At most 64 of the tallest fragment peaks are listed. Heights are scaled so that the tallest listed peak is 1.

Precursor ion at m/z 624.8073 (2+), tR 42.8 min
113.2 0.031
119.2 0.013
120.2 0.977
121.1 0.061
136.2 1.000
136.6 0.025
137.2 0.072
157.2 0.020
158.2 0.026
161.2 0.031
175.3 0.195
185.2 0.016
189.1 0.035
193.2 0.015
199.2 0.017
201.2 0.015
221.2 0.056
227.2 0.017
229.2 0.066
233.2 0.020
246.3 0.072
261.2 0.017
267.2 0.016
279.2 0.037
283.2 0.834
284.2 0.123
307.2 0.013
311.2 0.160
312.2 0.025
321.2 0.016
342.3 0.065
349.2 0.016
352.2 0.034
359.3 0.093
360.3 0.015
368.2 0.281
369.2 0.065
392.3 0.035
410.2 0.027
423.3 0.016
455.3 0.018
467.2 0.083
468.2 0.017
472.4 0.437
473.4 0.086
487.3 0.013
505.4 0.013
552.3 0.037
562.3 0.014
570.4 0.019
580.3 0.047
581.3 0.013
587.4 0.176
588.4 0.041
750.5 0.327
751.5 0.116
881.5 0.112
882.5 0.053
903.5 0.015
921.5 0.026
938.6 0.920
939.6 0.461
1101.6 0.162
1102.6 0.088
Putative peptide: FYGMYDILAR, 0.99
Modified residues: none
Calculated monoisotopic mass: 1247.6009 Da
Mass error: -0.7 ppm
Intensity explained: 74%
Bonds covered: 9 of 9
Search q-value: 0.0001
Protein's organism: Apis mellifera
Precursor neutral mass: 1247.600 Da
Marked peaks: 136.2 immonium Y | 158.2 y1-NH3 | 175.3 y1 | 229.2 y2-NH3 | 246.3 y2 | 283.2 a2 | 311.2 b2 | 342.3 y3-NH3 | 359.3 y3 | 360.3 y3 isotope | 368.2 b3 | 369.2 b3 isotope | 472.4 y4 | 473.4 y4 isotope | 587.4 y5 | 588.4 y5 isotope | 750.5 y6 | 751.5 y6 isotope | 881.5 y7 | 882.5 y7 isotope | 921.5 y8-NH3 | 938.6 y8 | 939.6 y8 isotope | 1101.6 y9 | 1102.6 y9 isotope

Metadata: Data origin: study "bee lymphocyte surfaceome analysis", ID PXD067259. This one is from Apis mellifera. The enzyme used for digestion was trypsin. How were the spectra acquired? On Orbitrap Exploris 240, using HCD. Expect fragment mass errors of up to 0.5 m/z.